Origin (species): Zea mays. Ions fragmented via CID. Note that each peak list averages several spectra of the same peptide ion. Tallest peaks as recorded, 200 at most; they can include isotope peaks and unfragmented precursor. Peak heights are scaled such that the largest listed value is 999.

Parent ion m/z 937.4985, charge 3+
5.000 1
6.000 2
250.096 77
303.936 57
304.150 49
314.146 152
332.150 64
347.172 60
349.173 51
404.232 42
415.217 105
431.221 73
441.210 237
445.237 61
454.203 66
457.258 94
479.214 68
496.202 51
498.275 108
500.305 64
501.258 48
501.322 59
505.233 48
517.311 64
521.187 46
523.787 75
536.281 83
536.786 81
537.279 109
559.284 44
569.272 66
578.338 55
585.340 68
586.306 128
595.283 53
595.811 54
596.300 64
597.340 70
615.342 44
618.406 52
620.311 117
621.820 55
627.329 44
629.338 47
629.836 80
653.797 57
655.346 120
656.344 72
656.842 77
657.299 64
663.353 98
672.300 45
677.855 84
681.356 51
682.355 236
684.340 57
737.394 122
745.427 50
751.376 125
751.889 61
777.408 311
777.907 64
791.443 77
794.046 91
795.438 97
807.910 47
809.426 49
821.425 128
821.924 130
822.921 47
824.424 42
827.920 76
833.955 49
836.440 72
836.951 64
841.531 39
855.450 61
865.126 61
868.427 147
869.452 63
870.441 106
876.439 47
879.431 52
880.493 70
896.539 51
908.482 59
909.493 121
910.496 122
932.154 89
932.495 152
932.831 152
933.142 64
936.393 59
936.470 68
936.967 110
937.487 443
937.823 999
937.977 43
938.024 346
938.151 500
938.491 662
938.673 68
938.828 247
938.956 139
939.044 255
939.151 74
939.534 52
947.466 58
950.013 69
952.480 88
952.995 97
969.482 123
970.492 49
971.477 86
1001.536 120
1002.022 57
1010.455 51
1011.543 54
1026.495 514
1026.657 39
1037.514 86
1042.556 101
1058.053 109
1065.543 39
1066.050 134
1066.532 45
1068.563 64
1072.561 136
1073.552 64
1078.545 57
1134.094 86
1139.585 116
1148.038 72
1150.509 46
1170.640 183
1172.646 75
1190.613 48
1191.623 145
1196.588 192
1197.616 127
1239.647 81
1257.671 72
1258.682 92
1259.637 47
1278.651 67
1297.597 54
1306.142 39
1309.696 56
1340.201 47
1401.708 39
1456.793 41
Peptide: MSLVLHQVYVSPFLGLGTWLQHER - confident, 99%
Formula: C131H200N34O33S | Calculated mass: 2809.4738 Da | Matched intensity: 50% | Order taken from the database: S2-L3, E23-R24
Peak assignments: 304.150 = y2, 441.210 = y3, 569.272 = y4, 682.355 = y5, 868.427 = y6, 969.482 = y7, 1026.495 = y8, 1139.585 = y9, 1196.588 = y10, 1309.696 = y11, 655.346 = y11++, 1456.793 = y12, 777.408 = y13++, 870.441 = y15++, 1001.536 = y17++, 1065.543 = y18++, 1134.094 = y19++, 1190.613 = y20++, 1340.201 = y23++, 332.150 = b3, 431.221 = b4, 681.356 = b6, 809.426 = b7, 908.482 = b8, 536.281 = b9++, 1170.640 = b10, 1257.671 = b11, 629.338 = b11++, 677.855 = b12++, 751.376 = b13++, 807.910 = b14++, 836.440 = b15++, 952.480 = y7-NH3, 505.233 = y8-NH3++, 314.146 = b3-H2O, 663.353 = b6-H2O, 791.443 = b7-H2O, 1239.647 = b11-H2O, 620.311 = b11-H2O++, 827.920 = b15-NH3++, 880.493 = a8, 937.487 = prec+++, 445.237 = int. SPFL, 585.340 = int. PFLGLG, 536.786 = b9++ iso1, 751.889 = b13++ iso1, 777.907 = y13++ iso1, 836.951 = b15++ iso1, 937.823 = prec+++ iso1, 938.151 = prec+++ iso2, 938.491 = prec+++ iso3, 970.492 = y7 iso1, 1002.022 = y17++ iso1, 1258.682 = b11 iso1